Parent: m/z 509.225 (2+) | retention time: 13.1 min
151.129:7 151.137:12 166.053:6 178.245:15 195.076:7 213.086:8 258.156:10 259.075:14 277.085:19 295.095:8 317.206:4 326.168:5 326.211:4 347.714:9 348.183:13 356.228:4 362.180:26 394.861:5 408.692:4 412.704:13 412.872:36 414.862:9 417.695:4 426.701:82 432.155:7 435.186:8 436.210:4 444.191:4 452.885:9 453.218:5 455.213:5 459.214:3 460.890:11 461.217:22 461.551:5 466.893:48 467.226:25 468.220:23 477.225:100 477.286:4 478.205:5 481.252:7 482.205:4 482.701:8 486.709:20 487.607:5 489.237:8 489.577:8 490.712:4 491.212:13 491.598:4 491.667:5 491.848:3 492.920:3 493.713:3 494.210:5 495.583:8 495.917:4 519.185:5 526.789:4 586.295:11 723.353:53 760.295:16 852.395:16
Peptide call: TRGPSSHEM[+15.9949] (near certain, 99%)
Modified residues: oxidation on M9
Calculated monoisotopic mass: 1016.4345 Da
Explained intensity: 45%
Bonds covered: 5 of 8
Taxon: Homo sapiens
Ion assignments: y1 (166.053), b2 (258.156), y2-H2O (277.085), y2 (295.095), b7²⁺ (362.180), b8-H2O²⁺ (417.695), b8²⁺ (426.701), y3 (432.155), precursor-CH4SO²⁺ (477.225), b5-H2O (481.252), y4 (519.185), b6 (586.295), b7 (723.353), y7 (760.295), b8 (852.395)

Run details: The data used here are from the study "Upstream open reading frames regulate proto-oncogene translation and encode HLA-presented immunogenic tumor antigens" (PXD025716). The sample derives from Homo sapiens. The sample: material: CD34-enriched hematopoietic progenitor cells from mobilized blood; clinical group: benign (no hematological malignancy); extract: HLA class I peptides (W6/32 immunoaffinity); method: nano-LC-MS/MS, Orbitrap Fusion Lumos, CID, positive. There was no protease digestion in this experiment. MS/MS fragmentation: CID.